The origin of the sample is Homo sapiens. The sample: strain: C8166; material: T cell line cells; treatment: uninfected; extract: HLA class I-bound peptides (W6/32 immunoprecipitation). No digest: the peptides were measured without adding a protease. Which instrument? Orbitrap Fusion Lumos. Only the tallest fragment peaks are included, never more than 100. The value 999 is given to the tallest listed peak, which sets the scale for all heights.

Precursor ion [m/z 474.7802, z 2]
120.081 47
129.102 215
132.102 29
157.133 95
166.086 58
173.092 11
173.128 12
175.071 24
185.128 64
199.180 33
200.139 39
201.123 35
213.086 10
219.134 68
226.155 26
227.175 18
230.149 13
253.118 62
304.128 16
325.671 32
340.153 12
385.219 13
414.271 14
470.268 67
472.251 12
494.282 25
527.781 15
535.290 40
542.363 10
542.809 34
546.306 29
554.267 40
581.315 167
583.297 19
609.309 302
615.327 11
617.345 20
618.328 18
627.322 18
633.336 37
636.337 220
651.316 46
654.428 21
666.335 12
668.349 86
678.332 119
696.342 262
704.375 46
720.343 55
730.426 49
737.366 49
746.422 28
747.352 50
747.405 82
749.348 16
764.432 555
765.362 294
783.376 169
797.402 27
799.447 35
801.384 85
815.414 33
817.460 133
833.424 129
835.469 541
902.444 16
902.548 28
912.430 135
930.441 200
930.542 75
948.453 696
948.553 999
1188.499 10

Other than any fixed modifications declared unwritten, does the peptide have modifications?
None.

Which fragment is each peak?
- y1, 132.102
- y2, 219.134
- y5, 535.290
- y6, 636.337
- y7, 764.432
- y8, 835.469
- b2, 185.128
- b4, 414.271
- b5, 542.363
- b7, 730.426
- b8, 817.460
- y2-H2O, 201.123
- y6-H2O, 618.328
- y7-H2O, 746.422
- y7-NH3, 747.405
- b8-H2O, 799.447
- a2, 157.133
- precursor, 948.553

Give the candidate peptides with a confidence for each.
LAKTKGMSL
Match confidence: almost certain
Alternative assignments: none found

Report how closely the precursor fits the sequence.
The calculated m/z is 474.7810, so the error is -1.6 ppm.

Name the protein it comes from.
DNA polymerase lambda (POLL, Q9UGP5), residues 519 to 527.

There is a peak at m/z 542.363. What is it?
At m/z 542.363: b5, corresponding to the first 5 residues (LAKTK), charge 1+.